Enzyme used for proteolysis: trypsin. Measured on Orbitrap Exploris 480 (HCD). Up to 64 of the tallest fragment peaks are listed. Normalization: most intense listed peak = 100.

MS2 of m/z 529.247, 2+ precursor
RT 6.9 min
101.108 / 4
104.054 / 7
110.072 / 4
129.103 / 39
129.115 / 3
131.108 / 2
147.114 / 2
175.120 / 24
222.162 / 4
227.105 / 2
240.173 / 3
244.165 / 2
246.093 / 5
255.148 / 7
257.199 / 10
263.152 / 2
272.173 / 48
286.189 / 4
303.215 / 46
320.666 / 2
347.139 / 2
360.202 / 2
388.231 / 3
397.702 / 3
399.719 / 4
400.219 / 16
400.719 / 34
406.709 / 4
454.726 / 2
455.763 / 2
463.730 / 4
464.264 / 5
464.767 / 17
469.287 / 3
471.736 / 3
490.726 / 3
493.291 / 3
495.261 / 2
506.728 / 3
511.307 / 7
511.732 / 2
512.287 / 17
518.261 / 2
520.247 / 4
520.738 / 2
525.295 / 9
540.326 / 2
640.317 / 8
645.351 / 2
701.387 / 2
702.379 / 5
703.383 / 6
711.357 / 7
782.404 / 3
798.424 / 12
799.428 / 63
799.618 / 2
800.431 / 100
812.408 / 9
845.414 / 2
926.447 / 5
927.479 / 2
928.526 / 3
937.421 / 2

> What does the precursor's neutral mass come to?
Result 1056.479 Da; calc: (m/z − 1.00728) × 2.

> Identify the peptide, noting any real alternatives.
MNTADHAAAR
ID confidence: 99%

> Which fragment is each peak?
104.05 (immonium M), 110.07 (immonium H), 129.12 (immonium R), 175.12 (y1), 246.09 (b2), 263.15 (y5++), 320.67 (y6++), 347.14 (b3), 388.23 (y4), 397.70 (y8-H2O++), 406.71 (y8++), 454.73 (y9-H2O++), 463.73 (y9++), 520.25 (prec-H2O++), 520.74 (prec-NH3++), 525.30 (y5), 640.32 (y6), 711.36 (y7), 812.41 (y8), 926.45 (y9)

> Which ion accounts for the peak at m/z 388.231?
It is y4 at m/z 388.231: the last 4 residues (AAAR), charge 1+.

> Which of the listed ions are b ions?
b2 and b3.